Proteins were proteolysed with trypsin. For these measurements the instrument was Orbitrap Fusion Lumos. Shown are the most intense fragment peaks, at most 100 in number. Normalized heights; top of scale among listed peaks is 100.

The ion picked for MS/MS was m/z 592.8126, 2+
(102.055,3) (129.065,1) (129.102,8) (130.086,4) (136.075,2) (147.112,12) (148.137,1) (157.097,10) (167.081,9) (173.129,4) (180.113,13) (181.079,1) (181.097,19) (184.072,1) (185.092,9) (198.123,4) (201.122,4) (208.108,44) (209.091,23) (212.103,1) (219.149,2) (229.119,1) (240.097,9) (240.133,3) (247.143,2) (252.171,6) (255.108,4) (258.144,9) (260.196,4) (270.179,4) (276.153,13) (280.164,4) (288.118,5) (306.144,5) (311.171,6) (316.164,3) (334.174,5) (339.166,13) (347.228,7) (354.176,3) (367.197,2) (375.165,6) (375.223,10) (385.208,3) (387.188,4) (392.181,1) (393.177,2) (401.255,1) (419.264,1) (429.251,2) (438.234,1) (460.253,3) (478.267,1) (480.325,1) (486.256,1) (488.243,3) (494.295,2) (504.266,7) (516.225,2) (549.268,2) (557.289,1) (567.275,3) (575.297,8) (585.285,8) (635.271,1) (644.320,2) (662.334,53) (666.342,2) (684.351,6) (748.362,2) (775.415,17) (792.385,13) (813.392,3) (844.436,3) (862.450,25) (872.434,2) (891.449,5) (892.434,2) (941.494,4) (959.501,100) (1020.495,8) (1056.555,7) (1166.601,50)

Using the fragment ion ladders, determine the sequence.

The precursor appears at m/z 592.8126 with charge 2+; its neutral mass is 1183.611 Da.

From a start of water plus a proton (19.018), the y ions read from the C-terminal end:
y1 147.112: +128.094 = K
y2 276.153: +129.041 = E
y3 375.223: +99.070 = V
y4 504.266: +129.043 = E
y5 575.297: +71.031 = A
y6 662.334: +87.037 = S
y7 775.415: +113.081 = L/I
y8 862.450: +87.035 = S
y9 959.501: +97.051 = P
y10 1056.555: +97.054 = P
From the final y ion to the full peptide (MH+): 128.06 = Q

The matched peptide is QPPSISAEVEK, calculated mass 1183.608 Da. Note that the steps do not separate L from I.

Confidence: confident, 99%
Fragment ions: immonium E = 102.055; y1-H2O = 129.102; y1-NH3 = 130.086; y1 = 147.112; PS-CO internal = 157.097; PS-H2O internal = 167.081; SI-CO internal = 173.129; PS internal = 185.092; a2 = 198.123; SI internal = 201.122; b2-H2O = 208.108; b2-NH3 = 209.091; EV internal = 229.119; y2-H2O = 258.144; y2 = 276.153; SAE internal = 288.118; b3-NH3 = 306.144; y3 = 375.223; PSIS internal = 385.208; SAEV internal = 387.188; b4-NH3 = 393.177; y4-H2O = 486.256; y4 = 504.266; y5-H2O = 557.289; y5 = 575.297; PSISAE internal = 585.285; y6-H2O = 644.320; y6 = 662.334; y7 = 775.415; b8-H2O = 792.385; y8-H2O = 844.436; y8 = 862.450; b9-H2O = 891.449; b9-NH3 = 892.434; y9-H2O = 941.494; y9 = 959.501; b10-H2O = 1020.495; y10 = 1056.555